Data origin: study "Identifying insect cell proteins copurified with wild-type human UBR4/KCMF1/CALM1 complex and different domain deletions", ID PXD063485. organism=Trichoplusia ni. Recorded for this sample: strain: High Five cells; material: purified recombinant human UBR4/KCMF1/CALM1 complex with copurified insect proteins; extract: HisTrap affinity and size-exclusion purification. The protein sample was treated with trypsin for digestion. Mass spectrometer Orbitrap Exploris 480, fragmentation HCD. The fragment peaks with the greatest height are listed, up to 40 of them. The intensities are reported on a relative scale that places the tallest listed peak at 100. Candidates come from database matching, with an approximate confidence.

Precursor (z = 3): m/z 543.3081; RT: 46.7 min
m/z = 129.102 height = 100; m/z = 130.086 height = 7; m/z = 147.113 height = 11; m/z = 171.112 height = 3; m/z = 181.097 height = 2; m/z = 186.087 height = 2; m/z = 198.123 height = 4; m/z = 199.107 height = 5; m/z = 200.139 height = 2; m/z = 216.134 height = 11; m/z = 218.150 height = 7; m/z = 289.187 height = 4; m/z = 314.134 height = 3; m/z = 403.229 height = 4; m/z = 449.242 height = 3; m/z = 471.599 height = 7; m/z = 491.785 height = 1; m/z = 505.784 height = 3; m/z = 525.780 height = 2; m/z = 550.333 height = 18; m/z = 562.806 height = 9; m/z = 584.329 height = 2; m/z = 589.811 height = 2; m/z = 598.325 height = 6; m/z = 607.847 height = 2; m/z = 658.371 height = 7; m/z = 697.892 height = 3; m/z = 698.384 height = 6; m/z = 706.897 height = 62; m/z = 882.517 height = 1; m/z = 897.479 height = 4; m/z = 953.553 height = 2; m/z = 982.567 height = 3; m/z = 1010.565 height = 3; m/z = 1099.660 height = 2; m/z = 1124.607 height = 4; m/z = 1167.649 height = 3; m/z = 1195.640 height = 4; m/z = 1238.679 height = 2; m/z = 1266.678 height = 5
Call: SKPTDIRLSNINAAK
Confidence: 99%
Other possibilities: none in contention
Elemental formula: C69H122N22O23
Calculated monoisotopic mass: 1626.9053 Da
Explained intensity: 80%
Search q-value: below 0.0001
Organism: Trichoplusia ni
Interpreted peaks: 129.102: y1-H2O; 130.086: y1-NH3; 147.113: y1; 186.087: NA internal; 198.123: b2-H2O; 199.107: b2-NH3; 200.139: y2-H2O; 216.134: b2; 218.150: y2; 289.187: y3; 314.134: PTD internal; 403.229: y4; 471.599: y13³⁺; 550.333: y10²⁺; 607.847: y11²⁺; 658.371: y12²⁺; 697.892: y13-H2O²⁺; 698.384: y13-NH3²⁺; 706.897: y13²⁺; 1099.660: y10